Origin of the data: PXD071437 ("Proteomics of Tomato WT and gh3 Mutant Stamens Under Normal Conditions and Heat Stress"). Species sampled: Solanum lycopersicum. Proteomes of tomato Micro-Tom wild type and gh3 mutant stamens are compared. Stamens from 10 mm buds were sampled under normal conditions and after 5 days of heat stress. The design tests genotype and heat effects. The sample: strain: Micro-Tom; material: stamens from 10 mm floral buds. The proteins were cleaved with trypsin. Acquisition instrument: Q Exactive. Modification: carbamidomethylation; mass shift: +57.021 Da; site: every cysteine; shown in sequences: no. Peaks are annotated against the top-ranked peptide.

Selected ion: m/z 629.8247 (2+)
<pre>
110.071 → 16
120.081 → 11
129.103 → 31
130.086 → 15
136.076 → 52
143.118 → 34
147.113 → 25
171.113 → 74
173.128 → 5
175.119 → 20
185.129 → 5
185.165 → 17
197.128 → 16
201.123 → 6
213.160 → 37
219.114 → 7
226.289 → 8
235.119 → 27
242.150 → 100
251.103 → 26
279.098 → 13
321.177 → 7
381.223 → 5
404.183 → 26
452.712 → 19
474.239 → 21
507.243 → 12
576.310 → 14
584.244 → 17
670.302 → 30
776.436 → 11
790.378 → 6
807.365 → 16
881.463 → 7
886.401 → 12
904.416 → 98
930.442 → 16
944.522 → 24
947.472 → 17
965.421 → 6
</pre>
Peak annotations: immonium H (110.071); y1-H2O (129.103); y1-NH3 (130.086); immonium Y (136.076); a2 (143.118); y1 (147.113); b2 (171.113); internal LA (185.129); internal PH (235.119); b3 (242.150); y3 (321.177); y7++ (404.183); y8++ (452.712); y5 (507.243); internal PHYAD (584.244); y6 (670.302); y7 (807.365); y8-H2O (886.401); y8 (904.416)
Assignment: GLALPHYADSSK (prob. 0.99)
Modified residues: none; Chemical formula: C56H87N15O18; Calculated monoisotopic mass: 1257.6354 Da; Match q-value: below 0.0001; Measured neutral mass: 1257.635 Da